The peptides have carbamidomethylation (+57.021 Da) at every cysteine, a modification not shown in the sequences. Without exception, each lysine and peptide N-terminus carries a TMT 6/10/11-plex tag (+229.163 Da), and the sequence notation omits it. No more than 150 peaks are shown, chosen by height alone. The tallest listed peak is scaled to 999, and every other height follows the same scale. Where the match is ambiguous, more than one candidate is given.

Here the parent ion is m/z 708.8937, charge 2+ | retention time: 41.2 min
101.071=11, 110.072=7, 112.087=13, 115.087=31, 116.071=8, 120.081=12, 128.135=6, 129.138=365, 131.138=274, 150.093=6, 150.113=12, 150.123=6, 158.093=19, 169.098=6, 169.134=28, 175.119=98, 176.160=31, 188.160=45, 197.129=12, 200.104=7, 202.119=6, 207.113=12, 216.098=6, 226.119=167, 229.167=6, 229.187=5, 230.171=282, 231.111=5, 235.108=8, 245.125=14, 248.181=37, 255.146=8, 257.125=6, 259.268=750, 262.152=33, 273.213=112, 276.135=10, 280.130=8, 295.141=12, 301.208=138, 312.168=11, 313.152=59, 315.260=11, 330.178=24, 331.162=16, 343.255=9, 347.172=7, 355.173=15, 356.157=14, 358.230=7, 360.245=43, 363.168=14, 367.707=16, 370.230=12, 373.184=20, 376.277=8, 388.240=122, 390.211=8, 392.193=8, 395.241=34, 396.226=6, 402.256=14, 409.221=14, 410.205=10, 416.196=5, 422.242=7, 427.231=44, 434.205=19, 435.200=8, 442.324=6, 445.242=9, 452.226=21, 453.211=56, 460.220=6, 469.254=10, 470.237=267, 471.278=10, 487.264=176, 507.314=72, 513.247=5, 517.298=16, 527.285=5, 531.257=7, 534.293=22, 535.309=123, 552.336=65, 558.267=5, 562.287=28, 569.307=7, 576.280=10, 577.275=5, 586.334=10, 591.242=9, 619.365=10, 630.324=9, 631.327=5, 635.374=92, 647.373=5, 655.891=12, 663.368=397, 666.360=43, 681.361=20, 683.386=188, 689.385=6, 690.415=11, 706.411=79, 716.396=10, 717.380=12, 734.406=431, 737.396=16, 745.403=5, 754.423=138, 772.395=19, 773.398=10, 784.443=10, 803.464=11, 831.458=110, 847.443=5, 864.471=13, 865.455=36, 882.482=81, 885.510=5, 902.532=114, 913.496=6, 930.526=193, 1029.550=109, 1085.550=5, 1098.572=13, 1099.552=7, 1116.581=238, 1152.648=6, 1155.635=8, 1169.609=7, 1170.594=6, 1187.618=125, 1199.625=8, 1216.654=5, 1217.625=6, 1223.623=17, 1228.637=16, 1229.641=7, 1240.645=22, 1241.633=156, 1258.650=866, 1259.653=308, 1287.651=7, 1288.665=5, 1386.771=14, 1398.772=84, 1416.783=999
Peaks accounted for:
175.119	y1 +R
262.152	y2 +S
390.211	y3 +Q
487.264	y4 +P
586.334	y5 +V
683.386	y6 +P
754.423	y7 +A
882.482	y8 +Q
1029.550	y9 +F
1116.581	y10 +S
301.208	b1 +A
388.240	b2 +S
535.309	b3 +F
663.368	b4 +Q
734.406	b5 +A
831.458	b6 +P
930.526	b7 +V
1155.635	b9 +PQ
158.093	y1-NH3
245.125	y2-NH3
373.184	y3-NH3
469.254	y4-H2O
470.237	y4-NH3
569.307	y5-NH3
666.360	y6-NH3
737.396	y7-NH3
864.471	y8-H2O
865.455	y8-NH3
1098.572	y10-H2O
1099.552	y10-NH3
370.230	b2-H2O
517.298	b3-H2O
716.396	b5-H2O
717.380	b5-NH3
913.496	b7-NH3
273.213	a1
360.245	a2
507.314	a3
635.374	a4
706.411	a5
803.464	a6
902.532	a7
1416.783	parent
169.098	int AP
169.134	int PV-CO
197.129	int PV
200.104	int QA
207.113	int SF-CO
216.098	int QS
226.119	int PQ
235.108	int SF
276.135	int FQ
295.141	int PQS-H2O
313.152	int PQS
347.172	int FQA
363.168	int SFQ
396.226	int QAPV
422.242	int PVPQ
434.205	int SFQA
101.071	Q immonium
112.087	R-NH3 immonium
120.081	F immonium
230.171	whole tag
128.135	reporter ion
129.138	reporter ion
131.138	reporter ion
ID: ASFQAPVPQSR 0.99
Molecular formula: C60[13C]4H102N17[15N]O18 | Monoisotopic mass: 1415.7724 Da | Matched intensity: 64% | From protein: Spore coat protein F-like protein YraG (yraG, O07919) | Protein positions: 65-75

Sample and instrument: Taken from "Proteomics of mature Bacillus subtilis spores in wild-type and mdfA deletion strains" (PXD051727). In terms of species, the sample is from Bacillus subtilis PY79. Recorded for this sample: strain: PY79; material: mature spores; extract: high pH reversed-phase peptide fraction; fraction: 6. Cleaved with trypsin. MS used: Orbitrap Fusion.